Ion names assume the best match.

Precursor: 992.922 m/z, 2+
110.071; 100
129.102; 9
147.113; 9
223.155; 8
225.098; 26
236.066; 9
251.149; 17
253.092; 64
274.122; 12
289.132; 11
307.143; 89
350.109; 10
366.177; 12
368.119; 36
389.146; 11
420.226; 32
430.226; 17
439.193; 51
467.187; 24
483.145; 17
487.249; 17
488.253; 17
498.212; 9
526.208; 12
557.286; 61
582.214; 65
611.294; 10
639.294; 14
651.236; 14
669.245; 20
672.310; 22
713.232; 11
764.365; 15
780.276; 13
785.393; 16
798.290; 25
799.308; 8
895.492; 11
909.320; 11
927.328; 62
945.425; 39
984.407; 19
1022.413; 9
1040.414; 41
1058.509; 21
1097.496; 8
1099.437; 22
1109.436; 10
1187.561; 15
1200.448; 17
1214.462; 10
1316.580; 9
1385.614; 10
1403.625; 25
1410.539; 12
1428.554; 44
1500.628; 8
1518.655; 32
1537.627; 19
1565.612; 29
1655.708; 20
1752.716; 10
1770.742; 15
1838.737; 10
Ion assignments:
ion	m/z
y1 +K	147.113
y2 +C[Carbamidomethyl]	307.143
y3 +L	420.226
y4 +H	557.286
y5 +D	672.310
y6 +L	785.393
y7 +C[Carbamidomethyl]	945.425
y8 +I	1058.509
y9 +E	1187.561
y11 +SE	1403.625
y12 +D	1518.655
y13 +H	1655.708
y14 +D	1770.742
b4	467.187
b5 +D	582.214
b6 +S	669.245
b7 +E	798.290
b8 +E	927.328
b9 +I	1040.414
b10 +C[Carbamidomethyl]	1200.448
b12 +LD	1428.554
b13 +H	1565.612
b15 +LC[Carbamidomethyl]	1838.737
y1-H2O	129.102
y2-H2O	289.132
y11-H2O	1385.614
y12-H2O	1500.628
y14-H2O	1752.716
b6-H2O	651.236
b7-H2O	780.276
b8-H2O	909.320
b9-H2O	1022.413
b12-H2O	1410.539
a4	439.193
a13	1537.627
precursor-NH3++	984.407
internal HL-CO	223.155
internal DH-CO	225.098
internal HL	251.149
internal DH	253.092
internal IC[Carbamidomethyl]	274.122
internal LDH	366.177
internal DDH	368.119
internal C[Carbamidomethyl]LD	389.146
internal DDHD	483.145
internal C[Carbamidomethyl]LDH	526.208
H immonium	110.071
Hits:
1) VDDHDSEEIC[Carbamidomethyl]LDHLC[Carbamidomethyl]K (prob. 0.99)
Modifications: carbamidomethylation on C10 and carbamidomethylation on C15
Formula: C80H125N23O32S2
Theoretical neutral mass: 1983.8302 Da
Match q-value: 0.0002
Precursor neutral mass: 1983.829 Da
Order not shown by the fragments: V1-D2

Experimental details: Recorded for this sample: material: cells. The protease here was trypsin. Data acquired on Orbitrap Fusion Lumos.